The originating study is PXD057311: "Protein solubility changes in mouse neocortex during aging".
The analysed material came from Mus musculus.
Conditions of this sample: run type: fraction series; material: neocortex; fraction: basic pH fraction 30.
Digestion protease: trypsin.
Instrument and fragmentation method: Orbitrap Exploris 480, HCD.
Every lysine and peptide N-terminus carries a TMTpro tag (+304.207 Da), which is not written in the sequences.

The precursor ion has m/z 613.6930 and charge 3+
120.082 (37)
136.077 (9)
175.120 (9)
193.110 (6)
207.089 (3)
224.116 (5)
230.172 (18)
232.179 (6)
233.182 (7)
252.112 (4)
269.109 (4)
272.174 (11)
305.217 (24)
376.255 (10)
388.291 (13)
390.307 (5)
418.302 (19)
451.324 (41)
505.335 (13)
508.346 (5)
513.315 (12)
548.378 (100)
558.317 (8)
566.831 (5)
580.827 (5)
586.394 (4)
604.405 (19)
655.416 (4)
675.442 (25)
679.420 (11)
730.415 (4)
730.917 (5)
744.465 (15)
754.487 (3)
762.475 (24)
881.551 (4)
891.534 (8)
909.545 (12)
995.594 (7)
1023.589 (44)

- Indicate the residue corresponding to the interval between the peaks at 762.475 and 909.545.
  The two peaks differ by 147.070; this matches phenylalanine (F), residue mass 147.068.

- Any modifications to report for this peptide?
  None.

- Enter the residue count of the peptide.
  Its length is 11 residues.

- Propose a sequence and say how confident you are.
  LSVASFNHMPK
Conf.: confident
Competing matches: none in contention

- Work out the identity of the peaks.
  y1 (451.324), y2 (548.378), y3 (679.420), b1 (418.302), b2 (505.335), b3 (604.405), b4 (675.442), b5 (762.475), b6 (909.545), b7 (1023.589), b8²⁺ (580.827), b3-H2O (586.394), b5-H2O (744.465), b6-H2O (891.534), a1 (390.307), a6 (881.551), a7 (995.594), NH-CO internal (224.116), NH internal (252.112), HM internal (269.109), imm. F (120.082), tag ion (305.217)

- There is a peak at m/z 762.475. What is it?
  m/z 762.475: b5, the first 5 residues (LSVAS), charge 1+.

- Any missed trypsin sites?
  Zero missed sites.

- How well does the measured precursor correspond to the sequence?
  The theoretical value, m/z 613.6863, yields a relative error of +11.0 ppm.